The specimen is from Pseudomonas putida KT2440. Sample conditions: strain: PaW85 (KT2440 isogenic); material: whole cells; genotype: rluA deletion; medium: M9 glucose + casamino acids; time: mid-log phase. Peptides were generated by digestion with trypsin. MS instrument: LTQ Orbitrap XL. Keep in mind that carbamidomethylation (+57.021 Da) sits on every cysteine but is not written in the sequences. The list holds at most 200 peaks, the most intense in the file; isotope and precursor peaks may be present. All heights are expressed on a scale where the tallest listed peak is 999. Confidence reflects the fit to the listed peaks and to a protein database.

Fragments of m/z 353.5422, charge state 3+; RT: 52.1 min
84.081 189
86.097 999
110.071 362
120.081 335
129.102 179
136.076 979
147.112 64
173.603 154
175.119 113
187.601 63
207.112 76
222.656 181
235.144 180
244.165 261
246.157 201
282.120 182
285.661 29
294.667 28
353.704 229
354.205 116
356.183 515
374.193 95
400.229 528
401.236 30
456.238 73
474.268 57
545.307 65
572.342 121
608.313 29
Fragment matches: 147.11 [y1] | 244.17 [y2] | 572.34 [y5] | 374.19 [b3] | 187.60 [b3 2+] | 294.67 [b5 2+] | 129.10 [y1-H2O] | 356.18 [b3-H2O] | 285.66 [b5-H2O 2+] | 84.08 [K-NH3 immonium] | 86.10 [L/I immonium] | 110.07 [H immonium]
What it could be:
1. HVHLTLNPK (confidence 99%)
Modified residues: none
Theoretical neutral mass: 1057.6033 Da
Mass error: +1.4 ppm
Intensity explained: 45%
Bonds covered: 5 of 8
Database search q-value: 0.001
From protein: S-ureidoglycine aminohydrolase (allE, Q88H35)
Position in protein: 269-277
Organism: Pseudomonas putida
Stretches of unproven order: H1-H3, L6-N7